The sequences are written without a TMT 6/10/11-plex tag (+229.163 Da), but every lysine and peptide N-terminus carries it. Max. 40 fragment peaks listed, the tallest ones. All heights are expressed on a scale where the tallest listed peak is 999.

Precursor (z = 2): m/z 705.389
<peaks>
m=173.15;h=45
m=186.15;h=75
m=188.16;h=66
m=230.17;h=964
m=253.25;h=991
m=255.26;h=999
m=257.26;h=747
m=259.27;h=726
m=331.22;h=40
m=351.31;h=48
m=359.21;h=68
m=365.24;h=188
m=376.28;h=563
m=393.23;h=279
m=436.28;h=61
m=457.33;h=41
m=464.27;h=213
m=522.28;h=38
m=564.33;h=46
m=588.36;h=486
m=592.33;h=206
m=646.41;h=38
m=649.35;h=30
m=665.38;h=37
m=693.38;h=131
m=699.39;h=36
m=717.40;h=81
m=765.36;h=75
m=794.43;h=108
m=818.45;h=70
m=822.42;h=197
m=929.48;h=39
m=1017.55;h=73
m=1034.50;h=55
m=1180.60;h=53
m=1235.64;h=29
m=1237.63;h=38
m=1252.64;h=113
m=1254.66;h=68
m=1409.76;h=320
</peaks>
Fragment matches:
m/z 376.28: y1
m/z 588.36: y3
m/z 717.40: y4
m/z 818.45: y5
m/z 1017.55: y7
m/z 393.23: b1
m/z 464.27: b2
m/z 592.33: b3
m/z 693.38: b4
m/z 822.42: b5
m/z 1034.50: b7
m/z 699.39: y4-H2O
m/z 929.48: y6-NH3
m/z 365.24: a1
m/z 436.28: a2
m/z 564.33: a3
m/z 665.38: a4
m/z 794.43: a5
m/z 1409.76: precursor
m/z 230.17: intact tag
Call: YAQTEPDK - firm
PTMs: only the fixed ones; Calculated mass: 1408.7604 Da; Bonds covered: 6 of 7; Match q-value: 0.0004; From protein: Peroxygenase (KIW84_063752, A0A9D4W9R0); Protein positions: 160-167; Neutral mass: 1408.763 Da; Residues the ladder does not order: P6-D7

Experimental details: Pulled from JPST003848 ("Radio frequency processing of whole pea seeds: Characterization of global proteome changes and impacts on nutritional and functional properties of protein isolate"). Species of origin: Lathyrus oleraceus subsp. oleraceus. Sample details: material: seed protein isolate. Proteins were proteolysed with trypsin. Source instrument: Q Exactive.